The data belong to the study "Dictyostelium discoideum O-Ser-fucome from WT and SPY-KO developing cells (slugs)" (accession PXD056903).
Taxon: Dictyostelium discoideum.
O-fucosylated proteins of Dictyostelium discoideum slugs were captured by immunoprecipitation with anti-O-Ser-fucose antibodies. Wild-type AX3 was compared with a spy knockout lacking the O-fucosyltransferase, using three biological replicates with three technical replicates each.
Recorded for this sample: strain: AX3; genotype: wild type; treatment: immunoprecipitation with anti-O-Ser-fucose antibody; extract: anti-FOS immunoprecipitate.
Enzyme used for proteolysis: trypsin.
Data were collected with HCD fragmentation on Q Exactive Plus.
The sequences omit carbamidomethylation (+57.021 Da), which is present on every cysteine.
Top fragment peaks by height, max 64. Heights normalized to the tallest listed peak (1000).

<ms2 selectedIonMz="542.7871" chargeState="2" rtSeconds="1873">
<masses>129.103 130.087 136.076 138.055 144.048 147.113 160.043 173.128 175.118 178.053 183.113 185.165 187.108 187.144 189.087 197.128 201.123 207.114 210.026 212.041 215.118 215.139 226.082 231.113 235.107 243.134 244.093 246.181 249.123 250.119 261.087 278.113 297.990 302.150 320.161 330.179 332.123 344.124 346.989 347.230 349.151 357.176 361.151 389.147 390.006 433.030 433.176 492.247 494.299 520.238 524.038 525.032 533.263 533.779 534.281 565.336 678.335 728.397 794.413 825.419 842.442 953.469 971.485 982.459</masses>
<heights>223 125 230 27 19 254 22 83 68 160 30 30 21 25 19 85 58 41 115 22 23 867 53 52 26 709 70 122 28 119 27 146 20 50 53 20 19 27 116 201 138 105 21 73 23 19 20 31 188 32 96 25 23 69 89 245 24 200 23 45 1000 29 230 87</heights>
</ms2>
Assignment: LENYAFTVK
Estimated confidence: confident
Chemical formula: C51H77N11O15
Precursor mass error: -0.4 ppm
Share of listed intensity explained: 82%
Backbone bonds with an ion: 8 of 8
From protein: Heat shock cognate 70 kDa protein 1 (hspB, P36415)
Protein positions: 540-548
Taxon: Dictyostelium discoideum
Ion assignments: 147.113 = y1+; 246.181 = y2+; 347.230 = y3+; 494.299 = y4+; 565.336 = y5+; 728.397 = y6+; 842.442 = y7+; 971.485 = y8+; 243.134 = b2+; 357.176 = b3+; 520.238 = b4+; 129.103 = y1-H2O+; 130.087 = y1-NH3+; 825.419 = y7-NH3+; 953.469 = y8-H2O+; 215.139 = a2+; 492.247 = a4+; 533.779 = parent-H2O++; 173.128 = int TV-CO; 183.113 = int TV-H2O; 201.123 = int TV; 207.114 = int YA-CO; 226.082 = int EN-H2O; 231.113 = int FT-H2O; 235.107 = int YA; 244.093 = int EN; 249.123 = int FT; 250.119 = int NY-CO; 278.113 = int NY; 302.150 = int AFT-H2O; 320.161 = int AFT; 349.151 = int NYA; 136.076 = immonium Y; 534.281 = parent-H2O++ iso1